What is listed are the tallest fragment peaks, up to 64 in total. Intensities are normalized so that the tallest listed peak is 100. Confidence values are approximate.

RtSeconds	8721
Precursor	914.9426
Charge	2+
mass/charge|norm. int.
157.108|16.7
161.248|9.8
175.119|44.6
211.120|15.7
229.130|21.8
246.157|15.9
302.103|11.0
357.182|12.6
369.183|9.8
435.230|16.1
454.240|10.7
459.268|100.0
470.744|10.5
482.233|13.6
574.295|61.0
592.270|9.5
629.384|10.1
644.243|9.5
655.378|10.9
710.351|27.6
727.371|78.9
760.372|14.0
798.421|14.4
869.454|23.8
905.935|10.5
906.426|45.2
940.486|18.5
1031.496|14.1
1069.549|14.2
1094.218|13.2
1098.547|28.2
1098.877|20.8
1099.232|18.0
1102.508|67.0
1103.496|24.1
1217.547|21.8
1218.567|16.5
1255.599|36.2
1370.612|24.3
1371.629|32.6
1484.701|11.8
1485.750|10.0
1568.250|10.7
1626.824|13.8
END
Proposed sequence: RAEAAIDAAAEADDAAAAR (99%)
Theoretical neutral mass: 1827.8711 Da
Precursor mass error: -0.3 ppm
Share of listed intensity explained: 71%
Stretches of unproven order: R1-E3, A4-I6, A12-D13
Peak annotations:
ion	m/z
y5	459.268
b7	727.371
y12	1102.508
y6	574.295
prec-NH3(2+)	906.426
y1	175.119
b13	1255.599
b7-NH3	710.351
b14	1370.612
b9	869.454
y13	1217.547
y2-NH3	229.130
b10	940.486
y1-H2O	157.108
b9(2+)	435.230
y2	246.157
b2-NH3	211.120
b8	798.421
y11	1031.496
y8	760.372
b5-NH3	482.233
b3	357.182
b10(2+)	470.744
prec-H2O(2+)	905.935

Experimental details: The analysed material came from Haloferax volcanii. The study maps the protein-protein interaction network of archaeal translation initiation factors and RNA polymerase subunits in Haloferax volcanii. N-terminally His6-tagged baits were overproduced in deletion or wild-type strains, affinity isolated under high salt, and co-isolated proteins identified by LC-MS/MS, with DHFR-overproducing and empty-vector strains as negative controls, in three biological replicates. Recorded for this sample: material: cytoplasmic extract, nickel affinity eluate; extract: His6-tag co-affinity isolation, tryptic digest. Proteolytic enzyme: trypsin. The mass spectrometer used was LTQ Orbitrap Velos, with HCD as the fragmentation method.